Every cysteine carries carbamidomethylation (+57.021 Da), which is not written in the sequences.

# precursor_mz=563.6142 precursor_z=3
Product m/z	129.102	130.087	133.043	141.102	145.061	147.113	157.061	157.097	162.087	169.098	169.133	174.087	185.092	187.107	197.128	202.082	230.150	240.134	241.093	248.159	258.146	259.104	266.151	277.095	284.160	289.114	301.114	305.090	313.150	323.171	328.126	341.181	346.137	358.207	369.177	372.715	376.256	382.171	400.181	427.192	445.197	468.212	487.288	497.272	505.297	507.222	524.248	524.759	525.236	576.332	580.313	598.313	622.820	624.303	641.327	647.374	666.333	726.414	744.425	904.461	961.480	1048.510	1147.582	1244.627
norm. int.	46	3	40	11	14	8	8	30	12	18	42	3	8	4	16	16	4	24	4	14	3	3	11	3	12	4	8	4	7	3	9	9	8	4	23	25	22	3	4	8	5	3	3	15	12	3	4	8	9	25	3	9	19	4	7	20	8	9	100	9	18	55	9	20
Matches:
#1 VGSNSPVSGCPAAEKTK - 99%
Modified residues: only the fixed ones
Chemical formula: C69H117N21O26S
Monoisotopic mass: 1687.8199 Da
Mass error: +0.5 ppm
Bond coverage: 14 of 16
Protein: Reelin (DPMN_004902, A0A9D4RW06)
Measured neutral mass: 1687.821 Da
Order not fixed by the main ion series: V1-G2, S3-N4
Ion assignments: a2 = 129.102, y1-NH3 = 130.087, imm C(cam) = 133.043, internal PA-CO = 141.102, internal GS = 145.061, y1 = 147.113, b2 = 157.097, internal PA = 169.098, internal PV-CO = 169.133, internal SN-CO = 174.087, internal SP = 185.092, internal VS = 187.107, internal PV = 197.128, internal SN = 202.082, y2-H2O = 230.150, internal PAA = 240.134, internal GSN-H2O = 241.093, y2 = 248.159, internal EK = 258.146, internal GSN = 259.104, internal SPV-H2O = 266.151, internal SPV = 284.160, internal SNS = 289.114, internal SGC = 305.090, internal PVSG = 341.181, internal GSNS = 346.137, internal PAAE = 369.177, y7^2+ = 372.715, y3 = 376.256, b5-H2O = 427.192, b5 = 445.197, y4-H2O = 487.288, internal PAAEK = 497.272, y4 = 505.297, b6-H2O = 524.248, y10^2+ = 524.759, b6-NH3 = 525.236, y5 = 576.332, y12^2+ = 622.820, b7-NH3 = 624.303, b7 = 641.327, y6 = 647.374, y13^2+ = 666.333, y7-H2O = 726.414, y7 = 744.425, y8 = 904.461, y9 = 961.480, y10 = 1048.510, y11 = 1147.582, y12 = 1244.627

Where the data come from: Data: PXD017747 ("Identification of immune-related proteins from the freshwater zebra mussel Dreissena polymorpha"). The biological source of the sample is Dreissena polymorpha. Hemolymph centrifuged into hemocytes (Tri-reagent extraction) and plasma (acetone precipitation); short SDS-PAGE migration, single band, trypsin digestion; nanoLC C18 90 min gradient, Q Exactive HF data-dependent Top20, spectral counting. Peptides were produced with trypsin as the protease. Measured on Q Exactive HF.